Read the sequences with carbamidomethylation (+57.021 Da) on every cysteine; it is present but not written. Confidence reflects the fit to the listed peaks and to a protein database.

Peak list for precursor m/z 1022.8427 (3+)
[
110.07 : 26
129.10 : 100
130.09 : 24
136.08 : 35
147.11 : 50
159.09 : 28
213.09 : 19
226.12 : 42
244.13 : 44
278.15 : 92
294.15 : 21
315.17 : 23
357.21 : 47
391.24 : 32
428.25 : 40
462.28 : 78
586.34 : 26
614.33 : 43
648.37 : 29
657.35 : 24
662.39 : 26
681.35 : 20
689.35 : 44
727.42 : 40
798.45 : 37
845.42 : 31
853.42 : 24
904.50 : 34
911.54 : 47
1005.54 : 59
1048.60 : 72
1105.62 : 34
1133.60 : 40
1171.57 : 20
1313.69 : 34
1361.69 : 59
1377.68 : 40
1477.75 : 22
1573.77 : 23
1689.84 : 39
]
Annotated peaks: 147.11 is y1, 278.15 is y2, 391.24 is y3, 462.28 is y4, 662.39 is y6, 904.50 is y8, 1005.54 is y9, 1133.60 is y10, 1377.68 is y12, 689.35 is y12 2+, 244.13 is b2, 357.21 is b3, 428.25 is b4, 614.33 is b5, 727.42 is b6, 798.45 is b7, 911.54 is b8, 1048.60 is b9, 1105.62 is b10, 1477.75 is b14, 1689.84 is b16, 845.42 is b16 2+, 129.10 is y1-H2O, 130.09 is y1-NH3, 1313.69 is y12-CH4SO, 657.35 is y12-CH4SO 2+, 226.12 is b2-H2O, 586.34 is a5, 213.09 is internal-PD, 110.07 is imm. H, 159.09 is imm. W
ID: KDLAWIALHGPMGSPDPM[Oxidation]QTNQSIAIMK
Posterior probability: 85%
Lower-ranked matches: KDLAWIALHGPM[Oxidation]GSPDPMQTNQSIAIMK (prob. 15%)
Calculated mass: 3065.5137 Da | Matched intensity: 84% | Order not shown by the fragments: K1-D2, P11-S14, P15-D16, P17-M18, N21-Q22, S23-I24

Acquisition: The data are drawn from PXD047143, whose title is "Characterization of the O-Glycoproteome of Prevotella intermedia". In terms of species, the sample is from Prevotella intermedia ATCC 25611 = DSM 20706. Recorded for this sample: strain: ATCC 25611. Digestion was done with trypsin. Spectrometer: Orbitrap Fusion Lumos.